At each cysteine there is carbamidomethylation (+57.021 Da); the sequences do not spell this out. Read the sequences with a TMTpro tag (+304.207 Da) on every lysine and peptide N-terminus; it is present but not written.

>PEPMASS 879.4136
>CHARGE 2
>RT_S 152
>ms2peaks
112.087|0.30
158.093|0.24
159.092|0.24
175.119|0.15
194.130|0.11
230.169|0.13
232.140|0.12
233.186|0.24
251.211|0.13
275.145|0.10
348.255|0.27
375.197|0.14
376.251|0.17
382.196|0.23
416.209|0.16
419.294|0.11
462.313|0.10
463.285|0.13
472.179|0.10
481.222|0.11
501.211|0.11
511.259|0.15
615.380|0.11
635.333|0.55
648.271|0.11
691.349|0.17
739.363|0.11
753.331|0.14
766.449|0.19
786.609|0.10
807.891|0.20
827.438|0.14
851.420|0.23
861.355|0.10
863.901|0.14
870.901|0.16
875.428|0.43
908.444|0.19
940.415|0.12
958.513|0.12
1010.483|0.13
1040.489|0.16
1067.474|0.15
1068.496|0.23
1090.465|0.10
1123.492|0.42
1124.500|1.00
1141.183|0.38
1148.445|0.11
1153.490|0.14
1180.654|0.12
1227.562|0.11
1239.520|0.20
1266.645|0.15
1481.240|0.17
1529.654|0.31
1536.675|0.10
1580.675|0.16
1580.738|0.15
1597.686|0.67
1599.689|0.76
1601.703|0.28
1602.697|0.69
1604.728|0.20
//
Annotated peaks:
* 175.119 = y1 +R
* 232.140 = y2 +G
* 691.349 = y6
* 1123.492 = y11
* 648.271 = y13^2+ +GD
* 376.251 = b1 +A
* 463.285 = b2 +S
* 635.333 = b4 +GD
* 1067.474 = b9
* 158.093 = y1-17
* 481.222 = y9-18^2+
* 348.255 = a1
* 870.901 = precursor-17^2+
* 112.087 = R-17 immonium
* 159.092 = W immonium
Suggested sequence: ASGDSGAGCWSVSGR - 0.75 or another sequence or form - 0.25

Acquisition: The sample originates from Homo sapiens. Sample conditions: run type: fraction series; material: spinal cord tissue; extract: high-pH reversed-phase peptide fraction; fraction: 60. For digestion, trypsin was used. The mass spectrometer used was Orbitrap Astral, with HCD as the fragmentation method.